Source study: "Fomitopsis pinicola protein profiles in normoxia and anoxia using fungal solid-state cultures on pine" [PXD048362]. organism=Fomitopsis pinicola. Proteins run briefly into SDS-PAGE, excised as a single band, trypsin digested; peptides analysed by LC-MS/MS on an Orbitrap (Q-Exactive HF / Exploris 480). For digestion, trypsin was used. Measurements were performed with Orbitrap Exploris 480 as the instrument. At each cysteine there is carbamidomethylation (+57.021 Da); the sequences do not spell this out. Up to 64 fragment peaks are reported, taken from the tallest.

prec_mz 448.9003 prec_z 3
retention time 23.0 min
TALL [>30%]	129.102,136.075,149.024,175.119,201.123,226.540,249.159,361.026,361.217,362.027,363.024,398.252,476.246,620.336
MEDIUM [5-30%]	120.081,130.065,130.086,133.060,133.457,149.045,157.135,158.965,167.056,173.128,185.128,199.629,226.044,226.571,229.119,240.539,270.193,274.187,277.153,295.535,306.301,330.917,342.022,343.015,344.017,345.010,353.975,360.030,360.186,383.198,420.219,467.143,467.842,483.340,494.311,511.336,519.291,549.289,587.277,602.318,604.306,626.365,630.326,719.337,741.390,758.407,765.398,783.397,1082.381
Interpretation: RLQLDDQDSVR
Confidence: high, 99%
Mass error: -0.2 ppm
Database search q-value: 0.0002
Precursor neutral mass: 1343.679 Da
Order taken from the database: R1-L2
Peak assignments: {"y1": 175.119, "b3(2+)": 199.629, "b2": 270.193, "y2": 274.187, "y3": 361.217, "b3": 398.252, "y4": 476.246, "a4": 483.340, "b4-17": 494.311, "b4": 511.336, "y5-17": 587.277, "y5": 604.306, "b5": 626.365, "y6": 719.337, "b6": 741.390}
Probable second peptide in the scan: LYTVSTGR, charge 2, m/z 448.75; its peaks: b2 277.153, y4 420.219, y5 519.291, y6 620.336, y7 783.397